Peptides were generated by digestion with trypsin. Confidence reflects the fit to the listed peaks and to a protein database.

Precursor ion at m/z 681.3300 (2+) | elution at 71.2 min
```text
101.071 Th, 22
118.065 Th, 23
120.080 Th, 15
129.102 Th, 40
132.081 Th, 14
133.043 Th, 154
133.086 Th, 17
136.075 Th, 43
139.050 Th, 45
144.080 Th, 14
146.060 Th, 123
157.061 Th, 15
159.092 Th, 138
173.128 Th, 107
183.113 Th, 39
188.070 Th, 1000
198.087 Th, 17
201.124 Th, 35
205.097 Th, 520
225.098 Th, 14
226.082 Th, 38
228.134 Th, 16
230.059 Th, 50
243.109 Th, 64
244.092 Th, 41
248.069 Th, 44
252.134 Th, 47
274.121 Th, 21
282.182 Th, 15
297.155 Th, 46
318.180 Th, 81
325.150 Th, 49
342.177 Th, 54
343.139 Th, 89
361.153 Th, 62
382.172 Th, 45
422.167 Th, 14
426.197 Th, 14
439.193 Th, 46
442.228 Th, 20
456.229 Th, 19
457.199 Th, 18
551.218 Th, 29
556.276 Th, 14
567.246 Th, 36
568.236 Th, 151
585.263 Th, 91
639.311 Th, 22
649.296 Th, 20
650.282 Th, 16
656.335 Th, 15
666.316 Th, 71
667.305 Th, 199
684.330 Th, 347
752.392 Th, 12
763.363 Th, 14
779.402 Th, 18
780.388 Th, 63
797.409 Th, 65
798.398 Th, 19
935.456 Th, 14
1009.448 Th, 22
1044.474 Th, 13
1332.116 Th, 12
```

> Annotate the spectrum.
y(1)	205.097
y(2)	318.180
b(2)	243.109
b(3)	342.177
b(6)	585.263
b(7)	684.330
b(8)	797.409
b(10)	1044.474
b(2)-H2O	225.098
b(2)-NH3	226.082
b(3)-NH3	325.150
b(4)-NH3	382.172
b(5)-NH3	439.193
b(6)-H2O	567.246
b(6)-NH3	568.236
b(7)-H2O	666.316
b(7)-NH3	667.305
b(8)-H2O	779.402
b(8)-NH3	780.388
a(1)	101.071
a(7)	656.335
internal-SI-CO	173.128
internal-SI-H2O	183.113
internal-SI	201.124
internal-C[+57.0215]S-H2O	230.059
internal-GGE	244.092
internal-C[+57.0215]S	248.069
internal-LC[+57.0215]	274.121
internal-LC[+57.0215]S-H2O	343.139
internal-LC[+57.0215]S	361.153
imm C(cam)	133.043
imm W	159.092

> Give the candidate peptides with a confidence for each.
1. QNVGGEVLC[+57.0215]SIW | 99%

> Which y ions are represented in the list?
y1 and y2.

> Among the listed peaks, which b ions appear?
b2, b3, b6, b7, b8 and b10.